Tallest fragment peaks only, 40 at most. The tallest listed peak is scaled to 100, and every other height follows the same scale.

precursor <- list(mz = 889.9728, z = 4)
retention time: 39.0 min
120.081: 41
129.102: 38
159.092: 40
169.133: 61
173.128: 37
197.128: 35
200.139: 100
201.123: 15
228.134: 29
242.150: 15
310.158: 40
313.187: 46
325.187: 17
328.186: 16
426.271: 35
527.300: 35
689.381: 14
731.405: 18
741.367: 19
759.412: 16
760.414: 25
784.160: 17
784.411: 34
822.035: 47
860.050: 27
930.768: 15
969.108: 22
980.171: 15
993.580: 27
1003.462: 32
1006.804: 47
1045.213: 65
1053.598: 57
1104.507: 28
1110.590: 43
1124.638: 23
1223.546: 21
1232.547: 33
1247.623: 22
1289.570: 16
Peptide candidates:
* NLPVPVYLRPLDEKDTSMKLWC(cam)AVGVNLSGGK, probability 60%
* something else, probability 40%
Neutral mass: 3555.862 Da
Explained peaks: [(129.102, "y1-H2O"), (159.092, "immonium W"), (200.139, "a2"), (228.134, "b2"), (325.187, "b3"), (731.405, "y8"), (1045.213, "y28+++"), (1110.590, "y30+++"), (1247.623, "y12")]

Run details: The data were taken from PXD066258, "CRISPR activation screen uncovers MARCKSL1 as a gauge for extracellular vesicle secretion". Sample origin: Homo sapiens. Protease: trypsin. Note that fragmentation was by HCD.